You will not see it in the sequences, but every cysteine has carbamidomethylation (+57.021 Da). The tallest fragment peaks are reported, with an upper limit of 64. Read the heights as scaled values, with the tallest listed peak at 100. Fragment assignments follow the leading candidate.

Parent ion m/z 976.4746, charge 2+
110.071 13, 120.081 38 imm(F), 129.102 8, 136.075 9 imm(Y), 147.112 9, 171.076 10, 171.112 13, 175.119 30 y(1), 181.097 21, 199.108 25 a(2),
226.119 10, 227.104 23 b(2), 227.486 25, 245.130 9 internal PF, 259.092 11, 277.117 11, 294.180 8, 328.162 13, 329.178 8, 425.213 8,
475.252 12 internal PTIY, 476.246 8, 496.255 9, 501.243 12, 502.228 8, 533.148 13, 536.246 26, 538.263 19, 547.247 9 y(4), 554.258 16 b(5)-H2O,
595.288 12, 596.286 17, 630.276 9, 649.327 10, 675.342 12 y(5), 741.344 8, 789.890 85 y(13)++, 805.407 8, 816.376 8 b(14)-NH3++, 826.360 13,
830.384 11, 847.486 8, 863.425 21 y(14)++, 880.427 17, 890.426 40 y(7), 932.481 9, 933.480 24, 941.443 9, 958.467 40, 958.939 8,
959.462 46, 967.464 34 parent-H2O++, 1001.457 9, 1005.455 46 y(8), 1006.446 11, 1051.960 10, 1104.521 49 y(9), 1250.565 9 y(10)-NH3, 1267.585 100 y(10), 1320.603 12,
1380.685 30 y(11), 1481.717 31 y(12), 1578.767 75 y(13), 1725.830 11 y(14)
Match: EPFPTIYVDSQKENER [very strong, 99%]
Calculated mass: 1950.9323 Da | Precursor mass error: +1.2 ppm | Bond coverage: 11 of 15 | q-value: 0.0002 | Precursor neutral mass: 1950.935 Da | Stretches of unproven order: E1-P2, S10-Q11, E13-E15

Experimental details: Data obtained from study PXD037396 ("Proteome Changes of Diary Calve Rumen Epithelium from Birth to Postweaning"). The sample material stems from Bos taurus. Sample conditions: strain: Holstein; material: rumen epithelium. The digesting enzyme was trypsin. Acquired on Q Exactive HF with HCD.